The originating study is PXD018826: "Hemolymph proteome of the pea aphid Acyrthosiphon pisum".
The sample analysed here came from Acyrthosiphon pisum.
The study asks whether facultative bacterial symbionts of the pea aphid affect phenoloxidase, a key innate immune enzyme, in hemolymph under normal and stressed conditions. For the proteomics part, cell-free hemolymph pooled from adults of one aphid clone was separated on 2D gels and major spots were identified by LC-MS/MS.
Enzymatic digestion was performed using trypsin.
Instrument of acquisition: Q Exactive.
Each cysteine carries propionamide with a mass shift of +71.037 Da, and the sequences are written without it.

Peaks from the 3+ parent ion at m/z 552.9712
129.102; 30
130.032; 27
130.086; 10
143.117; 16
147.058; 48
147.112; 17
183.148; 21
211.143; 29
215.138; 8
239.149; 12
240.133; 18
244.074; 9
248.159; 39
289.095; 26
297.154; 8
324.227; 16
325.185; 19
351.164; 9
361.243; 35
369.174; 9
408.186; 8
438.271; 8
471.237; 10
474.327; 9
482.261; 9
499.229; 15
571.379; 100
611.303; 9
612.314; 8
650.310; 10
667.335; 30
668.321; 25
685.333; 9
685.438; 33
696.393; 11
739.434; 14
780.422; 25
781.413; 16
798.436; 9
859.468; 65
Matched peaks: 147.112 y1 | 248.159 y2 | 361.243 y3 | 474.327 y4 | 571.379 y5 | 859.468 y7 | 798.436 b7 | 129.102 y1-H2O | 130.086 y1-NH3 | 239.149 b2-H2O | 240.133 b2-NH3 | 369.174 b3-NH3 | 482.261 b4-NH3 | 611.303 b5-NH3 | 667.335 b6-H2O | 668.321 b6-NH3 | 780.422 b7-H2O | 781.413 b7-NH3 | 183.148 int(PI-CO) | 211.143 int(PI) | 215.138 int(IT) | 289.095 int(CN) | 324.227 int(PII) | 325.185 int(NPI) | 438.271 int(NPII) | 499.229 int(ICNP)
Putative IDs: {"QKELEGICNPIITK": 0.90}
Mods: only the fixed ones
Intensity explained: 73%
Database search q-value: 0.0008
Measured neutral mass: 1655.892 Da
Order taken from the database: Q1-I7, C8-N9